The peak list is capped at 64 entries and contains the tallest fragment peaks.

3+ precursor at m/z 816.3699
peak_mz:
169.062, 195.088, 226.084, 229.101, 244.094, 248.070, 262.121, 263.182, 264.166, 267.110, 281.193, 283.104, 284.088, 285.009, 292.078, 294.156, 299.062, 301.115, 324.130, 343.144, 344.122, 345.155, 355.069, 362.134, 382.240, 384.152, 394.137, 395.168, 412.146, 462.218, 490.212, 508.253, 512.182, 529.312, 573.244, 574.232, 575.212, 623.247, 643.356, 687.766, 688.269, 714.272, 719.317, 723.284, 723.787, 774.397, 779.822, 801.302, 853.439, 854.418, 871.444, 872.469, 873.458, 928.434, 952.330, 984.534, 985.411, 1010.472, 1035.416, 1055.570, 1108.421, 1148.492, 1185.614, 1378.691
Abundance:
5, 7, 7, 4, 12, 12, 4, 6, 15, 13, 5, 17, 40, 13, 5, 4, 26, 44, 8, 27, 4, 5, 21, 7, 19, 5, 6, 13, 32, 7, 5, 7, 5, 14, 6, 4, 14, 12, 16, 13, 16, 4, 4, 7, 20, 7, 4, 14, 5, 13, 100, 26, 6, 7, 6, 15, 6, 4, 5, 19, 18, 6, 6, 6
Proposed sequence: QGDQYSC(+57.02)MVGHEALPMNFTQK(+6.02) (confidence 0.99)
Mods: carbamidomethylation on C7 and a heavy SILAC label on K21
Error: +2.8 ppm
Matched intensity: 76%
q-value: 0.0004
Order not fixed by the main ion series: Q1-D3, Q4-Y5, S6-V9, G10-E12, Q20-K21
Peak annotations: 169.062 is b(2)-NH3; 195.088 is int(GH); 229.101 is int(PM); 244.094 is int(DQ); 248.070 is int(SC(+57.02)); 262.121 is int(NF); 263.182 is y(2)-H2O; 264.166 is y(2)-NH3; 267.110 is int(HE); 281.193 is y(2); 283.104 is b(3)-H2O; 284.088 is b(3)-NH3; 292.078 is int(C(+57.02)M); 294.156 is int(VGH); 301.115 is b(3); 324.130 is int(GHE); 343.144 is int(PMN); 382.240 is y(3); 395.168 is int(GHEA); 412.146 is b(4)-NH3; 490.212 is int(PMNF); 529.312 is y(4); 574.232 is b(5)-H2O; 575.212 is b(5)-NH3; 623.247 is b(11)-H2O++; 643.356 is y(5); 687.766 is b(12)-H2O++; 688.269 is b(12)-NH3++; 719.317 is int(PMNFTQ); 723.284 is b(13)-H2O++; 723.787 is b(13)-NH3++; 774.397 is y(6); 779.822 is b(14)-H2O++; 853.439 is y(7)-H2O; 854.418 is y(7)-NH3; 871.444 is y(7); 928.434 is y(16)++; 952.330 is b(8)-H2O; 984.534 is y(8); 1055.570 is y(9); 1108.421 is b(10)-H2O; 1378.691 is y(12)

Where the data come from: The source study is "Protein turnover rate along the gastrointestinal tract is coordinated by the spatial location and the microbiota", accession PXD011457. Source species: Mus musculus. Digestion was done with trypsin. Note that fragmentation was by HCD.